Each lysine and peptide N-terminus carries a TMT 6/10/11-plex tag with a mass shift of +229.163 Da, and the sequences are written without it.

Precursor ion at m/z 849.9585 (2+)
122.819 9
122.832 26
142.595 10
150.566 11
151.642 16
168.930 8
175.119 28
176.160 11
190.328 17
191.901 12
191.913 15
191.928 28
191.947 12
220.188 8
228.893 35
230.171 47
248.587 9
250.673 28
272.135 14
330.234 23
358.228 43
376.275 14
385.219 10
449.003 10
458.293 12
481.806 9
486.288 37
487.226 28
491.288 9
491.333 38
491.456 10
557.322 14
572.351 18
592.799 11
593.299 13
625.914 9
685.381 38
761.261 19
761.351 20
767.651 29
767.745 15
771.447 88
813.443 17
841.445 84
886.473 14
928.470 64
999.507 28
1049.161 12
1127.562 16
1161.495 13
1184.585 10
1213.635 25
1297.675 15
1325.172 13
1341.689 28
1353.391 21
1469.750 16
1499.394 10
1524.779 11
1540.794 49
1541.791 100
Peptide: QQAQQDAQGILNR
Certainty: confident
Runners-up: none found
PTMs: only the fixed ones
Chemical formula: C67[13C]4H120N23[15N]O24
Theoretical neutral mass: 1697.9012 Da
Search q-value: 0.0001
Residues the ladder does not order: L11-N12
Peaks accounted for: 175.119 is y1, 230.171 is whole tag, 272.135 is y2-NH3, 330.234 is a1, 358.228 is b1, 385.219 is y3-NH3, 458.293 is a2, 486.288 is b2, 557.322 is b3, 572.351 is y5, 685.381 is b4, 771.447 is y7, 813.443 is b5, 841.445 is precursor-NH3++, 886.473 is y8, 928.470 is b6, 999.507 is b7, 1127.562 is b8, 1184.585 is b9, 1213.635 is y11, 1297.675 is b10, 1341.689 is y12, 1524.779 is b12

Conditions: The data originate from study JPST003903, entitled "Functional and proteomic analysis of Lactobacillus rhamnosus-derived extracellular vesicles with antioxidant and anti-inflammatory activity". The sample derives from Lacticaseibacillus rhamnosus. The study compares the proteomes of naturally secreted extracellular vesicles (EVs) and artificially generated cell-derived vesicles (CDVs) from a water kefir isolate of Lactobacillus rhamnosus. The vesicle types were also compared in antioxidant and anti-inflammatory cell assays. Six samples were TMT 6-plex labelled and pooled into one LC-MS/MS run. Sample details: strain: BS-Pro-8 (KCTC 15876BP); material: bacterial vesicles (extracellular vesicles and cell-derived vesicles, pooled); method: TMT 6-plex, nano-LC C18, Orbitrap Exploris 480; tmt channels: extracellular vesicles and cell-derived vesicles. Proteins were digested with trypsin. Fragmented by HCD.